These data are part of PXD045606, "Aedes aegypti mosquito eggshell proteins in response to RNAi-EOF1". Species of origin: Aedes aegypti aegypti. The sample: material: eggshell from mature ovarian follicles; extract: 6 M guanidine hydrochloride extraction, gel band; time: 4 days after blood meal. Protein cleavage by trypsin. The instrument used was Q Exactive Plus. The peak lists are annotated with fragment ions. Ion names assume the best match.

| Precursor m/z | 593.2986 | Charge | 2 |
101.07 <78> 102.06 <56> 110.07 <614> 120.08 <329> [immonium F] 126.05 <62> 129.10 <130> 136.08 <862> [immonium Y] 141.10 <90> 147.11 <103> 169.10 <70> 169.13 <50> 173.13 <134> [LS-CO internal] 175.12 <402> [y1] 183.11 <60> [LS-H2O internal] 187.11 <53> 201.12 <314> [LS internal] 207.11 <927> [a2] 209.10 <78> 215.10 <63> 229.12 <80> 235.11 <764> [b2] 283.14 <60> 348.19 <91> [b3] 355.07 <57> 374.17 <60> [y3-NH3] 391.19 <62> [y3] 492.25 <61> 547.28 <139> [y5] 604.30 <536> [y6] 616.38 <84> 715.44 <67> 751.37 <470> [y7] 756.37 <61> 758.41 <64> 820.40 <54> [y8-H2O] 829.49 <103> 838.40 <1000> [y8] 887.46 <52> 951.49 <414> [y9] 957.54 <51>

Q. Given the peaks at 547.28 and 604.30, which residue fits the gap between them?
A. Gap: 57.02 | Match: glycine (G) | Residue mass: 57.02

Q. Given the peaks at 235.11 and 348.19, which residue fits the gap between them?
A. A gap of 113.08 fits leucine or isoleucine (L/I), residue mass 113.08.

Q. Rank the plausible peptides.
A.
* AYLSFGGVTDR (confidence 0.99)

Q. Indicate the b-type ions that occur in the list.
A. b2 and b3.

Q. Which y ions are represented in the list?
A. y1, y3, y5, y6, y7, y8 and y9.